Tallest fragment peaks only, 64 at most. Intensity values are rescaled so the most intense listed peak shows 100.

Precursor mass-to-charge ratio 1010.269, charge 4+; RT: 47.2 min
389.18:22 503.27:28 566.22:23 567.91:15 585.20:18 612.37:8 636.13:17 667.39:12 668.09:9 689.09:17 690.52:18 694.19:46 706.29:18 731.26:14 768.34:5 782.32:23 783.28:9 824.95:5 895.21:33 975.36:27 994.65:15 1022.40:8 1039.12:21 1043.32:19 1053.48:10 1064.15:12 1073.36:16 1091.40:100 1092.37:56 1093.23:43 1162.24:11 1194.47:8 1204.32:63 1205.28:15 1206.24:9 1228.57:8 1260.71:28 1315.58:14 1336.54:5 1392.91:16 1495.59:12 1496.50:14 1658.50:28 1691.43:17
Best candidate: KGEAVGFYSVKPTGSLC(cam)ASFLTQNYQLPVLDTMFIR - 90%
Formula: C184H285N45O53S2 | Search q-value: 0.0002 | Protein: Soluble lamin-associated protein of 75 kDa (Fam169a, Q5XG69) | Residues the ladder does not order: K1-F7, Y8-N24, Y25-Q26, P28-V29, D31-T32, M33-R36
Interpreted peaks: 566.22: y4, 689.09: b7, 782.32: y6, 783.28: y6 iso1, 895.21: y7, 1073.36: y9-H2O, 1091.40: y9, 1092.37: y9 iso1, 1204.32: y10, 1205.28: y10 iso1, 1315.58: y11-NH3, 1336.54: a13, 1495.59: y12, 1496.50: y12 iso1

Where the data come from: The sample was obtained from Mus musculus. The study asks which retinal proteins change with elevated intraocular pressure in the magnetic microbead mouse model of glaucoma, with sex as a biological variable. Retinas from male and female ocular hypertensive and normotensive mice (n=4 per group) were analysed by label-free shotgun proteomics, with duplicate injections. Retinas lysed in 8 M urea/ammonium bicarbonate, reduced, alkylated, trypsin digested, C18 desalted; nanoLC (BioZen Peptide XB-C18) with positive ESI on LTQ Orbitrap Velos Pro, data-dependent CID MS/MS, label-free quantification. Proteolysis: trypsin. MS used: LTQ Orbitrap Velos. Fragment masses are of low resolution, good to about 0.5 m/z.